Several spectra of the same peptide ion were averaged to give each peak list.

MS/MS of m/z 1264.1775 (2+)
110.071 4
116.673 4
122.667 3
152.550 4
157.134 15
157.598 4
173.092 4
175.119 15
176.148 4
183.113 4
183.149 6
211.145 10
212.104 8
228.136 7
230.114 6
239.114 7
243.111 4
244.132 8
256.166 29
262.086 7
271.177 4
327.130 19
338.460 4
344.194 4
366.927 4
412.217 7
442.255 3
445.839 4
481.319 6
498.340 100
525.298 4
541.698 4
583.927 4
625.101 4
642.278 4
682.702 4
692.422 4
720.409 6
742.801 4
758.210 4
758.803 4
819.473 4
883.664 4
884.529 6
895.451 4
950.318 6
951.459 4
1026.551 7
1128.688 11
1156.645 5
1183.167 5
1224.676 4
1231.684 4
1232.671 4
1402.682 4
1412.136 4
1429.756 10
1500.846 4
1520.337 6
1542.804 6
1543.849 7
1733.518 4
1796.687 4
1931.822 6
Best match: ALAINPDILLM[+15.9949]DEAFSALDPLIR - possible
Interpreted peaks:
110.071 4 none
116.673 4 none
122.667 3 none
152.550 4 none
157.134 15 a2
157.598 4 none
173.092 4 none
175.119 15 y1
176.148 4 none
183.113 4 none
183.149 6 none
211.145 10 none
212.104 8 none
228.136 7 none
230.114 6 none
239.114 7 none
243.111 4 none
244.132 8 none
256.166 29 b3
262.086 7 none
271.177 4 y2-NH3
327.130 19 internal NPD
338.460 4 none
344.194 4 none
366.927 4 none
412.217 7 none
442.255 3 none
445.839 4 none
481.319 6 y4-NH3
498.340 100 y4
525.298 4 none
541.698 4 none
583.927 4 none
625.101 4 none
642.278 4 none
682.702 4 none
692.422 4 none
720.409 6 none
742.801 4 none
758.210 4 none
758.803 4 none
819.473 4 none
883.664 4 none
884.529 6 y8
895.451 4 none
950.318 6 none
951.459 4 none
1026.551 7 none
1128.688 11 none
1156.645 5 none
1183.167 5 none
1224.676 4 none
1231.684 4 y11
1232.671 4 y11 13C
1402.682 4 none
1412.136 4 none
1429.756 10 none
1500.846 4 none
1520.337 6 none
1542.804 6 y14-CH4SO
1543.849 7 none
1733.518 4 none
1796.687 4 none
1931.822 6 none

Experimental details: This one is from Escherichia coli. Ions fragmented via HCD.